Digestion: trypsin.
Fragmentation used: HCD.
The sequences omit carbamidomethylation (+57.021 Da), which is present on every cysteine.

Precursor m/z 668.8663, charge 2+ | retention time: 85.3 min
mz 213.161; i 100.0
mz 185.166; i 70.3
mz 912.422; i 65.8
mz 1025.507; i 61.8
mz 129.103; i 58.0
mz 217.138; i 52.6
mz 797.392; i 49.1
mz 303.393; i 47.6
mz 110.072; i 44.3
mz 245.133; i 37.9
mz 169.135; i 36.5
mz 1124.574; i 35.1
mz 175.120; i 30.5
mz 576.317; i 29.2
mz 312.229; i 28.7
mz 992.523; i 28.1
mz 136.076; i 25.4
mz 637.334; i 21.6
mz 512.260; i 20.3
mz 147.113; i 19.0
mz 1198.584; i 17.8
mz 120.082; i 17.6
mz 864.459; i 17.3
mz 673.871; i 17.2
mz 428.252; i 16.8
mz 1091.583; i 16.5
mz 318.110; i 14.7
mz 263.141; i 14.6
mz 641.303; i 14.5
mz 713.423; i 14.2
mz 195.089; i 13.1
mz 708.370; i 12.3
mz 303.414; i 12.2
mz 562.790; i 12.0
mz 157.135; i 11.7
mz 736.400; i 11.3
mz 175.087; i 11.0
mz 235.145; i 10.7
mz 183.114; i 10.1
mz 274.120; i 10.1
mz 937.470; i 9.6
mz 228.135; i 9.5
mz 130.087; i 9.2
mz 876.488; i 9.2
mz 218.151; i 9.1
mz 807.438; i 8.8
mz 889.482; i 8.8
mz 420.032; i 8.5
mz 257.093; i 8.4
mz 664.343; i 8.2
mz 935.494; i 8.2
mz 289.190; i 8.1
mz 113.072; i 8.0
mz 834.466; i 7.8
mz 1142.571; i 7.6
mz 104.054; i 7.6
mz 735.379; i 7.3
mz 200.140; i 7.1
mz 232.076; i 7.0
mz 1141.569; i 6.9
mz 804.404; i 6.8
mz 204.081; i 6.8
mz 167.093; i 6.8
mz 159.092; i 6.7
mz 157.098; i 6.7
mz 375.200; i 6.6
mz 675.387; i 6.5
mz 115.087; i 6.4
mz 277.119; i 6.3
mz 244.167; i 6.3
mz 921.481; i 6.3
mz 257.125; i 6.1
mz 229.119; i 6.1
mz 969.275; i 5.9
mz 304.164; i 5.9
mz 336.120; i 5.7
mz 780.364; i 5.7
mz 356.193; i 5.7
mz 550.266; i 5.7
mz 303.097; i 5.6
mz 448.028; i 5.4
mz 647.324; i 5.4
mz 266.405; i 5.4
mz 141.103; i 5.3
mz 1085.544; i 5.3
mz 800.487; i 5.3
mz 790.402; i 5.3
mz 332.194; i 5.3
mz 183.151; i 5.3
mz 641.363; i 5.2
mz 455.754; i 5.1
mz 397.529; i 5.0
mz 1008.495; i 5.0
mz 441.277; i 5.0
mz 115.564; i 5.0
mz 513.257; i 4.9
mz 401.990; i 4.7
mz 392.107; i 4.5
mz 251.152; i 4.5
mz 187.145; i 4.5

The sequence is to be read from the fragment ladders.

At charge 2+, a precursor m/z of 668.8663 gives a neutral mass of 1335.718 Da.

y ions: C-terminus first, starting mass water plus a proton (19.018):
y1 175.120: +156.102 = R
y2 304.164: +129.044 = E
y3 375.200: +71.036 = A
y4 512.260: +137.060 = H
y5 641.303: +129.043 = E
y? 797.392: +156.089 = a gap that could be R, or G + V
y? 912.422: +115.030 = D
y? 1025.507: +113.085 = L/I
y? 1124.574: +99.067 = V
MH+ minus the last y ion: 212.15 = a gap that could be L/I + V

The b-ion series, read from the N-terminus, with a start of 1.007 (one proton):
b2 213.161: +212.154 = a gap that could be L/I + V
b3 312.229: +99.068 = V

Reading, N- to C-terminus: <gap 212.154>VLD<gap 156.089>EHAER (unresolved stretches are given as masses). L is written for L/I.

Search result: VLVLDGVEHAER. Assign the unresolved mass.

212.154 = VL (calculated 212.152)
156.089 = GV (calculated 156.090)
The peptide's calculated mass is 1335.715 Da.

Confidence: confident, 99%
Peak assignments: immonium H at 110.072 | y1+ at 175.120 | a2+ at 185.166 | b2+ at 213.161 | y2+ at 304.164 | b3+ at 312.229 | y3+ at 375.200 | y4+ at 512.260 | y9++ at 513.257 | y10++ at 562.790 | y5+ at 641.303 | y7-NH3+ at 780.364 | y7+ at 797.392 | y8+ at 912.422 | y9+ at 1025.507 | y10+ at 1124.574